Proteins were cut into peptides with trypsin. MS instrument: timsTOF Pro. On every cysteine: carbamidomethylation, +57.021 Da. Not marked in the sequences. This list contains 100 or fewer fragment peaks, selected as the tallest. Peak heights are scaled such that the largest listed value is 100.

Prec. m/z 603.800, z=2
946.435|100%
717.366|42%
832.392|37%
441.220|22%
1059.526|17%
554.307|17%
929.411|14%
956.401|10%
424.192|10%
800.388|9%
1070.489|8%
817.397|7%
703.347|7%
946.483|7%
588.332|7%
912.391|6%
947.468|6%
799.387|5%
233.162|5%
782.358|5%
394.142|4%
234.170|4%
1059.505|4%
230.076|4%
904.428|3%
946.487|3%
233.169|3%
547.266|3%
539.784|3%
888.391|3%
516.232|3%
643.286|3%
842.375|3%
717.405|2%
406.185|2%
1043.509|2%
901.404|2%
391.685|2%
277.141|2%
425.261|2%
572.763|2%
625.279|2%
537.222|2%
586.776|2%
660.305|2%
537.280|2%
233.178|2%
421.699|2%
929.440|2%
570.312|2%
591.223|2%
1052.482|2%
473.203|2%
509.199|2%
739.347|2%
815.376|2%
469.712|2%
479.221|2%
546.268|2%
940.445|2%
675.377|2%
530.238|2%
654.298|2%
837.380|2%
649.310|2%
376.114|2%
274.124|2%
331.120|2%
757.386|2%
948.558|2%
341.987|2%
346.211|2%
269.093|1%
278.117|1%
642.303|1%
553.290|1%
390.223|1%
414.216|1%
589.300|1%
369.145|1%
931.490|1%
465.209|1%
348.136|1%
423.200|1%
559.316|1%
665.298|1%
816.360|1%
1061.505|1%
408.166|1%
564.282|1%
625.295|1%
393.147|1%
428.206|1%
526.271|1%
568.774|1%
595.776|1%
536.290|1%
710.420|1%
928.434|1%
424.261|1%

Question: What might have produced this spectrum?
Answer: FINDYIHRE
ID confidence: 0.99

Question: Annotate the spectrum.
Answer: [(441.22, "y3"), (554.31, "y4"), (717.37, "y5"), (832.39, "y6"), (946.44, "y7"), (1059.53, "b8"), (424.19, "y3-NH3"), (536.29, "y4-H2O"), (537.28, "y4-NH3"), (929.41, "y7-NH3"), (465.21, "y7-NH3++"), (473.20, "b4-NH3"), (233.16, "a2"), (230.08, "int(ND)"), (414.22, "int(YIH)"), (570.31, "int(YIHR)")]

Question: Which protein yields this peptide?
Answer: Peptidase S1 domain-containing protein (LOC116063306, A0A8C9Z2W3, Sander lucioperca), residues 302 to 310.